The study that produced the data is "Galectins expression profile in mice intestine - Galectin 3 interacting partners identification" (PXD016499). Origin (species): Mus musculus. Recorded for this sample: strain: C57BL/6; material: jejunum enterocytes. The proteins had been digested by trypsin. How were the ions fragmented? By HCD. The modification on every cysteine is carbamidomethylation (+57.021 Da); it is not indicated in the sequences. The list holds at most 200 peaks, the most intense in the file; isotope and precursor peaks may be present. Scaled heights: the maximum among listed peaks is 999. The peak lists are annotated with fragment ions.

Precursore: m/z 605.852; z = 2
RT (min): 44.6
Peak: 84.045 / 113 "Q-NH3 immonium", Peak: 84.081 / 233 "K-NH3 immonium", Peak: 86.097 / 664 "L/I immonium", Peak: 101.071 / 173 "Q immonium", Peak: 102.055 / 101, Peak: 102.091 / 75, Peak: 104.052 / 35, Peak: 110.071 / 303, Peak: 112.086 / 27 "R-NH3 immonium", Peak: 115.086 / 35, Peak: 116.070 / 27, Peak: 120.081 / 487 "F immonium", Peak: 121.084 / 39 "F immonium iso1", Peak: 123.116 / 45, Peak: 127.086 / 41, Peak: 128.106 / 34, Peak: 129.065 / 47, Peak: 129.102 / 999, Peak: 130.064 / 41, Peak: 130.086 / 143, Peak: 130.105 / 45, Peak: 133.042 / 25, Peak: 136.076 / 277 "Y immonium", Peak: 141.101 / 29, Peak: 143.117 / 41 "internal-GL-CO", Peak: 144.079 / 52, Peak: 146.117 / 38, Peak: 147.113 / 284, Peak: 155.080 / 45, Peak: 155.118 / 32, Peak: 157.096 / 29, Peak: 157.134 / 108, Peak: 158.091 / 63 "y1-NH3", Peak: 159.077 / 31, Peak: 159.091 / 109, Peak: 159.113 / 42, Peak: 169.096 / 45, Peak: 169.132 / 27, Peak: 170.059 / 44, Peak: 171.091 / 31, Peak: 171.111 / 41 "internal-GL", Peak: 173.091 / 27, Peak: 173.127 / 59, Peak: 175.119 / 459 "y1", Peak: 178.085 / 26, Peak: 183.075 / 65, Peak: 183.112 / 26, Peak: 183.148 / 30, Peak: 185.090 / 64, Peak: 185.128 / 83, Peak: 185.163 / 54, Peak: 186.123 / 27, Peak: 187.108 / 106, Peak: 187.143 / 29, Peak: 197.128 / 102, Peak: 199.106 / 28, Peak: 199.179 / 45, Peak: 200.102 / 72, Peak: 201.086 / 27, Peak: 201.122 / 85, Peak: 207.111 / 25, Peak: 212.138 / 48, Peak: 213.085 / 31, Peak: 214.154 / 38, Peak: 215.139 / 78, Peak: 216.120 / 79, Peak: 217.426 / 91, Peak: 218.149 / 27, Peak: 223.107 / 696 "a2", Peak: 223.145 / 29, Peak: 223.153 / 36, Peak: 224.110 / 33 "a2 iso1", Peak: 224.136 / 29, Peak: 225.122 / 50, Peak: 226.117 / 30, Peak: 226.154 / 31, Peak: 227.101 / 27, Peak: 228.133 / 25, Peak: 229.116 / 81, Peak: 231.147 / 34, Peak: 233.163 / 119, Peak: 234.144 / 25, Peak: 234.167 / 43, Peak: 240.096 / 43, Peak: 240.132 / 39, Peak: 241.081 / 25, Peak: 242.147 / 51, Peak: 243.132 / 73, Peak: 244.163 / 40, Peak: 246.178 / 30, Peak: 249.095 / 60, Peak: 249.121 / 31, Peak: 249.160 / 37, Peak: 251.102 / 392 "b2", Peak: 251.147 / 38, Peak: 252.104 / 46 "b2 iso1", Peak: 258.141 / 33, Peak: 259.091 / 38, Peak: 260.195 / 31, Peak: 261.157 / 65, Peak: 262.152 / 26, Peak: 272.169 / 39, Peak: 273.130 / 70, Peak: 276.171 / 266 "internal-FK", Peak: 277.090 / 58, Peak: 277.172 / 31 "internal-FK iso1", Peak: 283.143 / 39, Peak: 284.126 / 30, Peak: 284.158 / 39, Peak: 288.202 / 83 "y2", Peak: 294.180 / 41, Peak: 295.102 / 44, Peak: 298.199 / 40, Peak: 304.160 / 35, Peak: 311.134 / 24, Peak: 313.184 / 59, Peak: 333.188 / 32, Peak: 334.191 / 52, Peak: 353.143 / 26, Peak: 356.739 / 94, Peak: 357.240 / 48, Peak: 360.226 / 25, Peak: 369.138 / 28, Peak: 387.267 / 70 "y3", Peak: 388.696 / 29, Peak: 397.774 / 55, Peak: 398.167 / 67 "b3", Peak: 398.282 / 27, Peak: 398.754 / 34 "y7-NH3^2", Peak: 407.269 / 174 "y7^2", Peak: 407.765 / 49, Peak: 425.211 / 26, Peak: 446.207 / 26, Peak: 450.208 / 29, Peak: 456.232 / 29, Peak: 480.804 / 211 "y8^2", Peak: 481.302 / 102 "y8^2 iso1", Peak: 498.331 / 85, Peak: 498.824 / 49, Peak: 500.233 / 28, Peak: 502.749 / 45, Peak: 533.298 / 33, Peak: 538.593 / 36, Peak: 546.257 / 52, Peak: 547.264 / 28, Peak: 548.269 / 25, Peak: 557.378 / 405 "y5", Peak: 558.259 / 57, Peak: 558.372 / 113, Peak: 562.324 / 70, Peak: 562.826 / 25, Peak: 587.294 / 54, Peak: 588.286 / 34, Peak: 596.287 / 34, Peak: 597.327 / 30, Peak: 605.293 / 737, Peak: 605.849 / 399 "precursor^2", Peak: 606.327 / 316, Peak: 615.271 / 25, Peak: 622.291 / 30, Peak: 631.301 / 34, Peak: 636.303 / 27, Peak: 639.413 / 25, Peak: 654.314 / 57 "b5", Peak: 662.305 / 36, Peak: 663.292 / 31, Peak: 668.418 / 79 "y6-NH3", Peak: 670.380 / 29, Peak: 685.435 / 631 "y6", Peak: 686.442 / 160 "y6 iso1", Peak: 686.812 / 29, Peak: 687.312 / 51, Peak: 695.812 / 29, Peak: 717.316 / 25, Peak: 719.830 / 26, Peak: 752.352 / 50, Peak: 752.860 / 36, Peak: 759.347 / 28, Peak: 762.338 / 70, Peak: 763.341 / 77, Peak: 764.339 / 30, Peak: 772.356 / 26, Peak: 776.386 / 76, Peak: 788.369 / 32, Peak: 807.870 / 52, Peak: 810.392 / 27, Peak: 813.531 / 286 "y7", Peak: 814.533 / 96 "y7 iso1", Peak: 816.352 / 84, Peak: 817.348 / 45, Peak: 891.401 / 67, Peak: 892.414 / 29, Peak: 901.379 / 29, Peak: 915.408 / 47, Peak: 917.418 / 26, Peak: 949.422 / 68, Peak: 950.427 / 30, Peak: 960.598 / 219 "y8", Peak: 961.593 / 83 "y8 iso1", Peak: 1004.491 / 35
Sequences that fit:
1. SYFKQGLVIR [99%]
Modifications: none; Monoisotopic mass: 1209.6870 Da; Cleavages seen: 7 of 9; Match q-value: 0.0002; From protein: Villin-1 (Vil1, Q62468); Location: 109-118; Organism: Mus musculus; Measured neutral mass: 1209.689 Da